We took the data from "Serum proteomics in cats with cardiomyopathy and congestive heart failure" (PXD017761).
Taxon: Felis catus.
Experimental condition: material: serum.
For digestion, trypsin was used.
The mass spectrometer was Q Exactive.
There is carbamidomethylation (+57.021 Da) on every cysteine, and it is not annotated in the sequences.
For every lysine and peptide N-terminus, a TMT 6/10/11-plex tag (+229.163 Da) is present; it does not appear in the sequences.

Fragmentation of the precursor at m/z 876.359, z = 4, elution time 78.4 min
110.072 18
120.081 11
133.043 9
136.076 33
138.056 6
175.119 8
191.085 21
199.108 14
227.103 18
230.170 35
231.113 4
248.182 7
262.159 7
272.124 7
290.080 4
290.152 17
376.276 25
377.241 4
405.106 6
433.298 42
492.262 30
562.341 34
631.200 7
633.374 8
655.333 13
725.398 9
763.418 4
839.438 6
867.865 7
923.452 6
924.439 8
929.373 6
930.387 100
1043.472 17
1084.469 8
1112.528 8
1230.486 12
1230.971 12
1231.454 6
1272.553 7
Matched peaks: 376.276 [y1+], 433.298 [y2+], 562.341 [y3+], 725.398 [y4+], 839.438 [y5+], 1112.528 [y8+], 1272.553 [y9+], 1230.486 [y18++], 377.241 [b1+], 492.262 [b2+], 655.333 [b3+], 930.387 [b5+], 1043.472 [b6+], 199.108 [internal-PE-CO], 227.103 [internal-PE], 290.080 [internal-EC], 405.106 [internal-CED], 631.200 [internal-PECED], 110.072 [Imm-H], 120.081 [Imm-F], 133.043 [Imm-C(cam)], 136.076 [Imm-Y], 230.170 [whole tag]
Peptide call: FDYCDIPECEDECMHCSGENYEGK
P(correct): 99%
Other possibilities: none
Formula: C139[13C]8H214N34[15N]2O53S5
Explained intensity: 76%
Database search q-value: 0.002
Species: Felis catus
Measured neutral mass: 3501.407 Da